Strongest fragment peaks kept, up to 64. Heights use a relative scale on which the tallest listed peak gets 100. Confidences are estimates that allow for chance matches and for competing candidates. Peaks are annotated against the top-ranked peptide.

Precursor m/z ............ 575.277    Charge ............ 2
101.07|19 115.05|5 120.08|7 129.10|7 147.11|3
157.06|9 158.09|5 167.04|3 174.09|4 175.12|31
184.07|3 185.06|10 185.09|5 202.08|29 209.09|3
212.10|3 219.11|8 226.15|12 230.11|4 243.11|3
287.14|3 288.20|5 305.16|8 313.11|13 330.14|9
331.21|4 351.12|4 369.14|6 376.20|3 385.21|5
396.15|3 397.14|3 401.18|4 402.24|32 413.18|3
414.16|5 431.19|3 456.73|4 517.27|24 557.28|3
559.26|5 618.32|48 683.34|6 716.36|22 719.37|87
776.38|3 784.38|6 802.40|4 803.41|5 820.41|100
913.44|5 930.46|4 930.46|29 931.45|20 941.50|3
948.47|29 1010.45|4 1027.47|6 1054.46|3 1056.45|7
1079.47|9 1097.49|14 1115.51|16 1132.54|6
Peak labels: imm. Q at 101.07; y1-NH3 at 158.09; a2 at 174.09; y1 at 175.12; b2-H2O at 184.07; b2-NH3 at 185.06; b2 at 202.08; int. QT-H2O at 212.10; int. QT at 230.11; int. NQ at 243.11; y2 at 288.20; b3-NH3 at 313.11; b3 at 330.14; y3 at 402.24; b4-H2O at 413.18; b4-NH3 at 414.16; b4 at 431.19; y4 at 517.27; y5 at 618.32; y6 at 719.37; y7-H2O at 802.40; y7 at 820.41; y8-H2O at 930.46; y8-NH3 at 931.45; y8 at 948.47
Proposed peptide: SNQTTTDNLR, secure
Modified residues: none | Molecular formula: C44H76N16O20

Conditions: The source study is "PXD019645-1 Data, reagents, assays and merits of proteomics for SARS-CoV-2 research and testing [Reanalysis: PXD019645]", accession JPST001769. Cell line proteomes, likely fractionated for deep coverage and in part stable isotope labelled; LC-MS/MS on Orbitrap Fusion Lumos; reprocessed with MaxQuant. Proteolysis was carried out with trypsin. Data were collected on Orbitrap Fusion Lumos.